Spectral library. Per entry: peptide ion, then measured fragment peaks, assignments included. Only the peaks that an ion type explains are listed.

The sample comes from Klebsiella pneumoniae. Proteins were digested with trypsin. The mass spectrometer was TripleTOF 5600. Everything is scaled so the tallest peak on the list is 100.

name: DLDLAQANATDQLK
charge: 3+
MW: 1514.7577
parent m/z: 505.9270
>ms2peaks
129.102   15 y1-H2O, 130.087   8 y1-NH3, 147.113   10 y1, 155.082   2 internal-AT-H2O, 157.134   2 internal-LA-CO, 158.093   3 internal-AN-CO,
173.092   1 internal-AT, 185.129   3 internal-LA, 186.088   5 internal-AN, 200.103   8 internal-AQ, 201.124   100 a2, 229.119   35 b2,
244.093   7 internal-DQ, 260.196   6 y2, 300.155   6 internal-DLA, 314.146   1 internal-QAN, 344.145   18 b3, 345.142   8 internal-TDQ,
357.177   2 internal-DQL, 370.244   4 y3-H2O, 371.229   7 y3-NH3, 388.256   4 y3, 416.179   1 internal-ATDQ, 457.230   5 b4,
486.258   2 y4-NH3, 503.284   8 y4, 528.269   2 b5, 604.332   10 y5, 675.367   9 y6, 789.405   7 y7,
842.437   1 y8-H2O, 843.422   3 y8-NH3, 860.449   7 y8
Reliability: 99%

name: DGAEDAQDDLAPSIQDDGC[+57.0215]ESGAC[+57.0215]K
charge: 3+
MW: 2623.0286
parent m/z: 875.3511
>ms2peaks
86.097   79 imm. L/I, 173.055   42 b2, 226.087   30 b3-H2O, 289.136   24 y2-H2O, 298.106   30 internal-AED-H2O, 315.134   30 internal-DAQ,
316.116   30 internal-AED, 373.141   29 b4, 378.179   25 y3, 426.159   29 y8-NH3++, 426.239   30 internal-PSIQ, 435.205   63 y4,
470.159   42 b5-H2O, 488.167   23 b5, 522.238   100 y5, 559.203   30 b6, 633.282   26 y6-H2O, 651.285   33 y6,
868.338   36 y8, 917.303   25 b9, 983.339   48 y9, 1030.421   25 b10, 1080.394   23 y10-H2O, 1098.375   69 y10,
1226.453   55 y11
Reliability: 99%